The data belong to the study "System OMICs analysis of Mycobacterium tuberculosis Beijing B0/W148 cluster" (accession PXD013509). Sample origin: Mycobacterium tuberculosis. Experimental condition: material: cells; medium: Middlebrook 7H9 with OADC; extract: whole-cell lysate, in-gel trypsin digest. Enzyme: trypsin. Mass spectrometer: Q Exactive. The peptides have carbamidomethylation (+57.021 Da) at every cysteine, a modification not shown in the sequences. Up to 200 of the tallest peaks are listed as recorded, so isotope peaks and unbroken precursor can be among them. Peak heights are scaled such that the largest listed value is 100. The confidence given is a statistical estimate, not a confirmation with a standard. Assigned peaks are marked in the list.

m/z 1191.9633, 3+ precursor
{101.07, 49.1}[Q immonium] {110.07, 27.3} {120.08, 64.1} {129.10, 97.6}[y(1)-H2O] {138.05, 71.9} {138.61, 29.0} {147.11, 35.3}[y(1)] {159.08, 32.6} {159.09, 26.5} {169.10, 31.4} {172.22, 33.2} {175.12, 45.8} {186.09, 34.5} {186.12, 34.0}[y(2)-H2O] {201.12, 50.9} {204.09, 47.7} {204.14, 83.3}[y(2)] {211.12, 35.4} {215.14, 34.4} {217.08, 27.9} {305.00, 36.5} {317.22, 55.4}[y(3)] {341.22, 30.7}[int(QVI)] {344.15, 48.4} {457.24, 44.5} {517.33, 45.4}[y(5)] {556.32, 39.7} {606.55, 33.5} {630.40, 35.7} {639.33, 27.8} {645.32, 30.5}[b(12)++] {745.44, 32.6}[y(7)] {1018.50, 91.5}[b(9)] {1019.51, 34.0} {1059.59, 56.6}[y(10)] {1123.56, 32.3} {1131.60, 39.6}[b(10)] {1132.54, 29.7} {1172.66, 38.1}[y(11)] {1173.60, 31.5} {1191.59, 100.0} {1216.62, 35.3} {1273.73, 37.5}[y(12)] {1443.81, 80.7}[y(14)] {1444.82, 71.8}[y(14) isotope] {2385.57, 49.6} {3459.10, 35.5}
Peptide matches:
* KAMLQDM(ox)AILTGGQVISEEVGLTLENADLSLLGK, probability 0.60
* KAM(ox)LQDMAILTGGQVISEEVGLTLENADLSLLGK, probability 0.25
Protein's organism: Mycobacterium tuberculosis | Observed mass: 3572.868 Da